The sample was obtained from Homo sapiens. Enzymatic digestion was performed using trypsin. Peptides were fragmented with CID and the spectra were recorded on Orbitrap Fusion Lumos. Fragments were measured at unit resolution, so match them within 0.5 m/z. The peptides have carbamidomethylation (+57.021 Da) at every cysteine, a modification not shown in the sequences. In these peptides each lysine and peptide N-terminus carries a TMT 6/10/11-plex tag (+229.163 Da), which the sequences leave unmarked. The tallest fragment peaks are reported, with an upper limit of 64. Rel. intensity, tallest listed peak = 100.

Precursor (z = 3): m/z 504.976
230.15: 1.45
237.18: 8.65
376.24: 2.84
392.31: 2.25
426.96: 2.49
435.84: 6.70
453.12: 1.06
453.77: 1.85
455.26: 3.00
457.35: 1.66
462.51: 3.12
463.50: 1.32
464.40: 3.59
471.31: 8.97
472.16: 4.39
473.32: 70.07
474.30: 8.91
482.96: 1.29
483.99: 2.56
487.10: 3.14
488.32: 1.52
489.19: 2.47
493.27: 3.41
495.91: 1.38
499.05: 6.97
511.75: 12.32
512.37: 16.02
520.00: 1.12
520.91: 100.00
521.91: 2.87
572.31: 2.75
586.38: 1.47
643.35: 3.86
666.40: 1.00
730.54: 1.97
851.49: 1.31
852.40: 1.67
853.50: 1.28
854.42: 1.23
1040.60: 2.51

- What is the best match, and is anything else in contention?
    EDVLPTRPK, firm

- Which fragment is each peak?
  237.18 is y2++, 376.24 is y1, 392.31 is b5++, 455.26 is y2-H2O, 471.31 is y6++, 473.32 is y2, 499.05 is precursor-H2O+++, 1040.60 is b7